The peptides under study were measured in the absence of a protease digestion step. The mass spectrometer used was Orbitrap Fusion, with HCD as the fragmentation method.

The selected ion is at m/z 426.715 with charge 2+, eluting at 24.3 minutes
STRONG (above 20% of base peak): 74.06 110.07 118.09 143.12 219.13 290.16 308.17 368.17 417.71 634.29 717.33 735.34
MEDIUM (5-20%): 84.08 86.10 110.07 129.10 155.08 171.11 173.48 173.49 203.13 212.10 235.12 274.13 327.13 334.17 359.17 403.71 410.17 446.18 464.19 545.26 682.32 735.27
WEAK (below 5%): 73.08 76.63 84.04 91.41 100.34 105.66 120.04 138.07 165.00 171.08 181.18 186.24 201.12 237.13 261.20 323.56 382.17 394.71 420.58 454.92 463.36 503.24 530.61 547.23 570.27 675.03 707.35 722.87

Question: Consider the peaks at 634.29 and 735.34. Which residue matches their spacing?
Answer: The residue matching the gap of 101.05 is threonine (T), residue mass 101.05.

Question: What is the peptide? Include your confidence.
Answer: AVHPGGDTV, very high, 99%

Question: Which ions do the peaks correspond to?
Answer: imm(T) at 74.06 | imm(H) at 110.07 | y1 at 118.09 | a2 at 143.12 | int(PG) at 155.08 | b2 at 171.11 | y2-18 at 201.12 | int(PGG) at 212.10 | y2 at 219.13 | int(HP) at 235.12 | int(VH) at 237.13 | b3-18 at 290.16 | b3 at 308.17 | int(PGGD) at 327.13 | b8-18(2+) at 359.17 | b8(2+) at 368.17 | precursor-18(2+) at 417.71 | y6 at 545.26 | b7 at 634.29 | y7 at 682.32 | a8 at 707.35 | b8-18 at 717.33 | b8 at 735.34